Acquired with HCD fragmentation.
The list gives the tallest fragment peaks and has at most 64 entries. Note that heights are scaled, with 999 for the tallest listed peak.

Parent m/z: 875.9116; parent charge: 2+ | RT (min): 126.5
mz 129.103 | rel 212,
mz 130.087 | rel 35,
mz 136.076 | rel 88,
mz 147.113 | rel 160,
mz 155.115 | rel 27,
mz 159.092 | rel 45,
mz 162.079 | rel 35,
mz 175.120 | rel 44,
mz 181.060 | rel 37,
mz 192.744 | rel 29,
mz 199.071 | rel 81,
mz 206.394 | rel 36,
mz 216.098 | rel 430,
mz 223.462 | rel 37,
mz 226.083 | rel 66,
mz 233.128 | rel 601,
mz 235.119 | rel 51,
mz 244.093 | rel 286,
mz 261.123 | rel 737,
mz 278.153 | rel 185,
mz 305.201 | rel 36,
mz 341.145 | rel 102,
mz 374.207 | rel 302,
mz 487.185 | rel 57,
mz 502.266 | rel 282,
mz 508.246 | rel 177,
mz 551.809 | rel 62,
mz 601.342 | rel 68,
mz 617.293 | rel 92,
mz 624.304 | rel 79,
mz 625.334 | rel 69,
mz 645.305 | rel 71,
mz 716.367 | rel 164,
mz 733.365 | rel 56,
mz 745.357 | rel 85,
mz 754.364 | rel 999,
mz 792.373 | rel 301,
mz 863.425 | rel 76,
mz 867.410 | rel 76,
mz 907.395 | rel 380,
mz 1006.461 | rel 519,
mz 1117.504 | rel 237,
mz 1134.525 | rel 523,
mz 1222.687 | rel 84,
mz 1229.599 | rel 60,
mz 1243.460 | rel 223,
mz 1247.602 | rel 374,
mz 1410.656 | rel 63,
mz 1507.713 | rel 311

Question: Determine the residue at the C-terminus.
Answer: Lysine (K)

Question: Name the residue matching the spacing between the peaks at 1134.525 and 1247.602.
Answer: The difference is 113.077, which corresponds to leucine or isoleucine (L/I), residue mass 113.084.

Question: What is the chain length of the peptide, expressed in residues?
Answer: The peptide has 14 residues.

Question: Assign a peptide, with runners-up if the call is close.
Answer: NEPYLQVDFHTEMK [99%]

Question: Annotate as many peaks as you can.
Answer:
754.364 y12^2
261.123 y2-NH3
1134.525 y9
1006.461 y8
216.098 a2
907.395 y7
1247.602 y10
1507.713 y12
374.207 int PYL
792.373 y6
244.093 b2
502.266 int PYLQ
1117.504 y9-NH3
129.103 y1-H2O
278.153 y2
508.246 y4
147.113 y1
341.145 b3
617.293 b5
136.076 imm(Y)
745.357 b6
624.304 y10^2
867.410 p-NH3^2
645.305 y5
226.083 b2-H2O
1410.656 y11
1229.599 y10-H2O
487.185 b4-NH3
130.087 y1-NH3

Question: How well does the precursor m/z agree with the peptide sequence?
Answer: A theoretical m/z of 875.9089 puts the error at +3.1 ppm.